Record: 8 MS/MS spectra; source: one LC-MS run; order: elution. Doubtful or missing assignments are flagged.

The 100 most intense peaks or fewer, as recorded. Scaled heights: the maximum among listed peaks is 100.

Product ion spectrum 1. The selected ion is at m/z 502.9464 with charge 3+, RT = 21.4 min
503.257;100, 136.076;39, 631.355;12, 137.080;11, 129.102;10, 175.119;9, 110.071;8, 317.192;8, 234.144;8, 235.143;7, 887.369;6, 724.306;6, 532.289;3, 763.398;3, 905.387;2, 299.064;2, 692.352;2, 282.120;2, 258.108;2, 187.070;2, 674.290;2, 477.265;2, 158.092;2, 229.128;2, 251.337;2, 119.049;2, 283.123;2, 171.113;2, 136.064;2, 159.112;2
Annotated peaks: 234.144 is y2, 477.265 is y4, 692.352 is y6, 763.398 is y7, 532.289 is b4, 631.355 is b5, 129.102 is y1-H2O
Top hit: FRDLVIASQKDSK [very likely]
Theoretical neutral mass: 1505.8202 Da
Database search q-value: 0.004

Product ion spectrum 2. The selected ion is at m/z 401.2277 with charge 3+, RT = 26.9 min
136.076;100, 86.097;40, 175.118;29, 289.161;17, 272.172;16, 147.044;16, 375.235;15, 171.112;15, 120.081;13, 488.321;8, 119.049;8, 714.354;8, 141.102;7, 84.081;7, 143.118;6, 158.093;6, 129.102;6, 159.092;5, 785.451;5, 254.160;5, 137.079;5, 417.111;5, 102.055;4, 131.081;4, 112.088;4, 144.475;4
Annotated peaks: 175.118 is y1, 375.235 is y3, 488.321 is y4, 785.451 is y7, 714.354 is b6, 158.093 is y1-NH3, 254.160 is int(PR), 86.097 is Imm-L/I, 102.055 is Imm-E, 112.088 is Imm-R-NH3, 136.076 is Imm-Y, 137.079 is Imm-Y+i
Top hit: YPRPAEIVTR [very likely]
Theoretical neutral mass: 1200.6615 Da
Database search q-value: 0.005

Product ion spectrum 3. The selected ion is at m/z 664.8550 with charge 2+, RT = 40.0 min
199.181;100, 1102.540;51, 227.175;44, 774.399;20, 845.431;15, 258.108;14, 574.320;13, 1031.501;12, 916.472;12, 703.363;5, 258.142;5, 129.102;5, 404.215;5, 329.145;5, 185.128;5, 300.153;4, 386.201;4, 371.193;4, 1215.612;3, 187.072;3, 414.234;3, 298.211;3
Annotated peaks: -
Top hit: no peptide assigned

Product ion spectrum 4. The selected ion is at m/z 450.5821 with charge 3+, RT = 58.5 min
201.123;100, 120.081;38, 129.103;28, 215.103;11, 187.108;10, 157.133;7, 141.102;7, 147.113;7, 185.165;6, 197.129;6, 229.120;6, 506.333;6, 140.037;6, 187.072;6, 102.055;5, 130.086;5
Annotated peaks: 147.113 is y1, 201.123 is b2, 129.103 is y1-H2O, 130.086 is y1-NH3, 187.072 is int(DA), 187.108 is int(VS), 229.120 is int(LD), 120.081 is Imm-F
Top hit: SLDALVSLFDAAK [toss-up]

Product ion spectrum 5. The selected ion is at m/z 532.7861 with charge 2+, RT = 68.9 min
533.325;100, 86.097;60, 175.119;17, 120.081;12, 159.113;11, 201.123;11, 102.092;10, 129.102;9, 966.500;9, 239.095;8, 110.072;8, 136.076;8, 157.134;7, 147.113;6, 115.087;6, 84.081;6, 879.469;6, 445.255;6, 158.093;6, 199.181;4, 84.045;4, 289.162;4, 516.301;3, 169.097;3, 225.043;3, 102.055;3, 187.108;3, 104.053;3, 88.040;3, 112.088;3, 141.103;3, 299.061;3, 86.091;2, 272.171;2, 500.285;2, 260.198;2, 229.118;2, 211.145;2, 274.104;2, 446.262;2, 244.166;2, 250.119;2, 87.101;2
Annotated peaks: -
Top hit: none found

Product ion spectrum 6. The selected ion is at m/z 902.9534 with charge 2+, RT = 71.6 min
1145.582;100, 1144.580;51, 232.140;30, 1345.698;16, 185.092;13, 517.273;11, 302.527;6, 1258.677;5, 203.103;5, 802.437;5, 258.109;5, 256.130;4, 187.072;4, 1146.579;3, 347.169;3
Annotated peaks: 232.140 is y2, 347.169 is y3, 517.273 is y5, 802.437 is y8, 1144.580 is y11, 203.103 is b2, 185.092 is b2-H2O, 256.130 is b3-H2O, 187.072 is int(GE), 258.109 is int(AGE), 1145.582 is y11+i, 1146.579 is y11+2i
Top hit: TTAGESLPNMTAIGLDGR isolated at M+1 [very likely]
Theoretical neutral mass: 1802.8833 Da

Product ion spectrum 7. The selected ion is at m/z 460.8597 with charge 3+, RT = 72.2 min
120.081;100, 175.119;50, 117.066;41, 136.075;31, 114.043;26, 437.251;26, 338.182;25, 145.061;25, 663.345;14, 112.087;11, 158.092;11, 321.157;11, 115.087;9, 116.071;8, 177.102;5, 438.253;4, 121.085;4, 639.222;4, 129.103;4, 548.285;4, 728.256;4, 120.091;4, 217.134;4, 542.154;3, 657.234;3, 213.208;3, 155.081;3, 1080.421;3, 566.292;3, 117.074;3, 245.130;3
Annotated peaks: -
Top hit: not identified

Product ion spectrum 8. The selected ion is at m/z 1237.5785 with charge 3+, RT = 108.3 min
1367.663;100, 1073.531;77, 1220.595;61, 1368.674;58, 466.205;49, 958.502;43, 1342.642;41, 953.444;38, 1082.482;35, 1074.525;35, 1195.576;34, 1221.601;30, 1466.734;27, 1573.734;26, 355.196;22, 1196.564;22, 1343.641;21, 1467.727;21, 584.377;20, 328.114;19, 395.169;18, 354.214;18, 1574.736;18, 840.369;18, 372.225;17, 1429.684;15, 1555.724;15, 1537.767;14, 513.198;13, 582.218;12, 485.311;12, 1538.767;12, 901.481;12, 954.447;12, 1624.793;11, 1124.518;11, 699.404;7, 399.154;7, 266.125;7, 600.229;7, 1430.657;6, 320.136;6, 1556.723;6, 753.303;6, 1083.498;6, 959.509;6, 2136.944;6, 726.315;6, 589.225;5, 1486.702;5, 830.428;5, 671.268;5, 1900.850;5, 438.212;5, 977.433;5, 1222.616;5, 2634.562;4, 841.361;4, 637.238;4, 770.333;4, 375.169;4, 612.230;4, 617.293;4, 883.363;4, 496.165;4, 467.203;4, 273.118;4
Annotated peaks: -
Top hit: no peptide assigned

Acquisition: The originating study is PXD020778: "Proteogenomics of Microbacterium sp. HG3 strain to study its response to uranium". The sample derives from Microbacterium sp. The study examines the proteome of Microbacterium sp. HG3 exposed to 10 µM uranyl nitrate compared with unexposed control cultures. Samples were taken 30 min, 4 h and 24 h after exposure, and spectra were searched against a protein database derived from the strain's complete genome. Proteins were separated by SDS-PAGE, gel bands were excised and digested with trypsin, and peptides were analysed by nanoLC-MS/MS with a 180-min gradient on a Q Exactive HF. Sample conditions: strain: HG3. Digestion: trypsin. Spectra were acquired on Q Exactive HF.